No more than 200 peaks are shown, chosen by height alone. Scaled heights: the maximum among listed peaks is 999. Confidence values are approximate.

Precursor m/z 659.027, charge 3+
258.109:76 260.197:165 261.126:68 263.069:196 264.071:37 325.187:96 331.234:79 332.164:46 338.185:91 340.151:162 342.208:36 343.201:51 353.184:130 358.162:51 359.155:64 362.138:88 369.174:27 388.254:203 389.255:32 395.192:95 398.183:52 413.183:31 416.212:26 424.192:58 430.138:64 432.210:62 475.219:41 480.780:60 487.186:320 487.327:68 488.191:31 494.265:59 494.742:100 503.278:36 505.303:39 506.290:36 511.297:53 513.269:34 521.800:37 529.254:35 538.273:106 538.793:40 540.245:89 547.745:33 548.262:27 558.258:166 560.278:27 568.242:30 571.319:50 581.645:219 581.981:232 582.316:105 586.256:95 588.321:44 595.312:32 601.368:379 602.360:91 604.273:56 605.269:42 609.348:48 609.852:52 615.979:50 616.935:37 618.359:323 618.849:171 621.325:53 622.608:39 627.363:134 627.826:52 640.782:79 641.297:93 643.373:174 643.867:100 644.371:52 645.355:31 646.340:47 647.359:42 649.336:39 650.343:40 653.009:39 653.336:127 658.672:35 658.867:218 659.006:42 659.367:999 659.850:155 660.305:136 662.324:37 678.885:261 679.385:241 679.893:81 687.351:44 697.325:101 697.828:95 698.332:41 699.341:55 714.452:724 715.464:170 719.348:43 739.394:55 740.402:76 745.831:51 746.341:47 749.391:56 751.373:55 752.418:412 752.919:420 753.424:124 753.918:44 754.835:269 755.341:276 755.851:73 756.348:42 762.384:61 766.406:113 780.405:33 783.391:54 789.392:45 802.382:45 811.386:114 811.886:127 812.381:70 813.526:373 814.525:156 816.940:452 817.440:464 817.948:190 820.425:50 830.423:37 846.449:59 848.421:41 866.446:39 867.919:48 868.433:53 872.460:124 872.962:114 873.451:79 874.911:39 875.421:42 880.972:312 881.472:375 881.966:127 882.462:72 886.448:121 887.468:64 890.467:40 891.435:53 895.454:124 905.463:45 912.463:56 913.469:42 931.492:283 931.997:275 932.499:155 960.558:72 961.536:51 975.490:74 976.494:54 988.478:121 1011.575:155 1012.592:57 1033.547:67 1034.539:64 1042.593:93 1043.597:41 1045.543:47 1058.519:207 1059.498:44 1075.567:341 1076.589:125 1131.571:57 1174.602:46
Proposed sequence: ITQEFASRPPFIEQALK [99%]
Mods: none
Theoretical neutral mass: 1974.0575 Da
Share of listed intensity explained: 28%
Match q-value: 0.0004
Precursor neutral mass: 1974.059 Da
Order taken from the database: S7-R8, P9-Q14, L16-K17
Fragment matches: y2+ = 260.197 | y3+ = 331.234 | y9+ = 1042.593 | y9++ = 521.800 | y11++ = 643.373 | y12++ = 678.885 | y13++ = 752.418 | y14++ = 816.940 | y15++ = 880.972 | y16++ = 931.492 | b3+ = 343.201 | y6-H2O++ = 342.208 | y15-NH3++ = 872.460 | b3-H2O+ = 325.187 | y12++ 13C = 679.385 | y12++ 13C2 = 679.893 | y13++ 13C = 752.919 | y13++ 13C2 = 753.424 | y14++ 13C = 817.440 | y14++ 13C2 = 817.948 | y15-NH3++ 13C = 872.962 | y15++ 13C = 881.472 | y15++ 13C2 = 881.966 | y15++ 13C3 = 882.462 | y16++ 13C = 931.997 | y16++ 13C2 = 932.499 | y9+ 13C = 1043.597
Further peaks fit a co-eluting peptide: EIDM(+15.99)VLNVGALK (2+), giving b3+ = 358.162 | y4+ = 388.254 | y5+ = 487.327 | y6+ = 601.368 | y7+ = 714.452 | y9+ = 960.558 | b10+ = 1058.519

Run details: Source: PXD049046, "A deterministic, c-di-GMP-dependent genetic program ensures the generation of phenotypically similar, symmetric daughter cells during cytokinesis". The sample material stems from Myxococcus xanthus. Cells with biotin 100 µM and cephalexin 35 µg/ml for 4 h; RIPA lysis, streptavidin bead enrichment, on-bead trypsin digest, C18 desalting; nanoLC C18 40 min gradient, Orbitrap Exploris 480, data-dependent acquisition. Conditions of this sample: material: cells; treatment: biotin 100 µM and cephalexin 35 µg/ml; time: 4 h; medium: 1% CTT liquid medium; extract: streptavidin enrichment of biotinylated proteins, on-bead tryptic digest. The protein sample was treated with trypsin for digestion. Tandem mass spectra were obtained on Orbitrap Exploris 480 by means of HCD fragmentation.